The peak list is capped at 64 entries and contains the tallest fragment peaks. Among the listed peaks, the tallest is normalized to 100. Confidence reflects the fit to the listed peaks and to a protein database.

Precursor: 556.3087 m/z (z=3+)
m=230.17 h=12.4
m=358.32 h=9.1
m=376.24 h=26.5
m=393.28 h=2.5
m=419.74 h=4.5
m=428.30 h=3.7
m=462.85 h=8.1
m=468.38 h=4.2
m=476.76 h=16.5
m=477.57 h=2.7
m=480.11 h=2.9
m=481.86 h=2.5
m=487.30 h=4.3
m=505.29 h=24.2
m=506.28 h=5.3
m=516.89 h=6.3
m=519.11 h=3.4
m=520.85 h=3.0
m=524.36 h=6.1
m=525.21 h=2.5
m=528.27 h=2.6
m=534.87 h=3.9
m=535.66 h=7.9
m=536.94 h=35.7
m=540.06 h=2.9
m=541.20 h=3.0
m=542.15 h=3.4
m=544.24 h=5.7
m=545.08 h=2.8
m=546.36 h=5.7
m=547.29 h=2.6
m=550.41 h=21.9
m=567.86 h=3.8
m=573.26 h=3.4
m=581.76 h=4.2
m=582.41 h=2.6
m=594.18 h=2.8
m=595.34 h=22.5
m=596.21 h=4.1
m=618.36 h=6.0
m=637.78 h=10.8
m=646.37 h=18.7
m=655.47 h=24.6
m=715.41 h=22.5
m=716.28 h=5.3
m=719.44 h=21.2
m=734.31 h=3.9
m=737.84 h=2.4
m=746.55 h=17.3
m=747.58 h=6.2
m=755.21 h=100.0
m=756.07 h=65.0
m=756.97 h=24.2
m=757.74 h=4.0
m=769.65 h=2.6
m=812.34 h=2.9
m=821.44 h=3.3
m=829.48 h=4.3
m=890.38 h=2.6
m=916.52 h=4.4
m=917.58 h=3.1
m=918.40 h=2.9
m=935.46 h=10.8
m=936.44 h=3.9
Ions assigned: 376.24 y1, 505.29 y2, 618.36 y3, 715.41 y4, 829.48 y5, 916.52 y6, 536.94 y7(2+), 393.28 b1, 595.34 b3, 476.76 b6(2+), 581.76 b8(2+), 646.37 b9(2+), 487.30 y2-18, 734.31 b4-17, 935.46 b6-17, 550.41 prec-18(3+), 506.28 y2 M+1, 596.21 b3 M+1, 716.28 y4 M+1, 917.58 y6 M+1, 936.44 b6-17 M+1
What it could be: {"(+229.16)-YSDRSNPLEK(+229.16)": "confident, 99%"}
Monoisotopic mass: 1665.9092 Da
Error: -2.9 ppm
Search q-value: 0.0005
Organism: Rattus norvegicus
Observed mass: 1665.904 Da

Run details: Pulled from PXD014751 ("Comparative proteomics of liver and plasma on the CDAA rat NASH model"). Organism: Rattus norvegicus. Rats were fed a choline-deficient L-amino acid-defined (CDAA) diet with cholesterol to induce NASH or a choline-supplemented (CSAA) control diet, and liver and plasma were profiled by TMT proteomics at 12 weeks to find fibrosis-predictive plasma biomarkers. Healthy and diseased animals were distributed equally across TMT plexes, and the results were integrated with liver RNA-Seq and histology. Conditions of this sample: strain: Han Wistar (RjHan:WI); time: 12 weeks on diet; diet: CDAA and CSAA animals mixed in one TMT plex. Peptides were produced with trypsin as the protease. Mass spectrometer: Orbitrap Fusion Lumos. Fragmentation method: CID. The fragment scans are low resolution (about ±0.5 m/z).